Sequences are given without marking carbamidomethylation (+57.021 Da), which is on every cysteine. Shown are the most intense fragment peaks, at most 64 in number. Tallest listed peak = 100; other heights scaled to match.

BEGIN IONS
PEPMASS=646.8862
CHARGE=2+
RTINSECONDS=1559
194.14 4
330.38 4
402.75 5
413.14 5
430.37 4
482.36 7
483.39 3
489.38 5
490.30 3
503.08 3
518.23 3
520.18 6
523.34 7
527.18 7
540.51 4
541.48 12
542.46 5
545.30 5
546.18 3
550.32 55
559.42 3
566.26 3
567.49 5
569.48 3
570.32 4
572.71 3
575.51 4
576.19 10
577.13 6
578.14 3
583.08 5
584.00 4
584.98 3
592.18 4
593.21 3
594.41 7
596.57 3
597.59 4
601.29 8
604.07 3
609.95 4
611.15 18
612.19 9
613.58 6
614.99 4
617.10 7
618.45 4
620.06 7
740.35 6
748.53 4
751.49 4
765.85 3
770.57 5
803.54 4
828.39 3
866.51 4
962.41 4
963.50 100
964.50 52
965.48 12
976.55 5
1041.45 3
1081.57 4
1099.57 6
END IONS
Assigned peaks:
* 523.34 = y_5
* 751.49 = y_7 +ID
* 963.50 = y_9 +PD
* 1099.57 = y_10 +K[+8.0142]
* 550.32 = y_10++
* 194.14 = b_2 +GK[+8.0142]
* 330.38 = b_3 +K[+8.0142]
* 770.57 = b_7
* 1041.45 = b_10 +ITG
* 1081.57 = y_10-H2O
* 541.48 = y_10-H2O++
* 964.50 = y_9 13C
Peptide call: GK[+8.0142]K[+8.0142]PDIDITGPK[+8.0142]
How sure: 99%
Other possibilities: -
Modifications: a heavy SILAC label on K2, a heavy SILAC label on K3 and a heavy SILAC label on K12 | Theoretical neutral mass: 1291.7562 Da | Explained intensity: 49% | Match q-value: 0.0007 | Precursor neutral mass: 1291.758 Da

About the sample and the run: Taxon: Homo sapiens. Experimental condition: strain: RPE-1; material: cell lysate; extract: GFP nanotrap immunoprecipitation; silac channels: GFP (light), GFP-SNX3 (medium), GFP-SNX12 (heavy). The digestion used trypsin. Mass spectrometer LTQ Orbitrap Velos, fragmentation CID. Expect fragment mass errors of up to 0.5 m/z.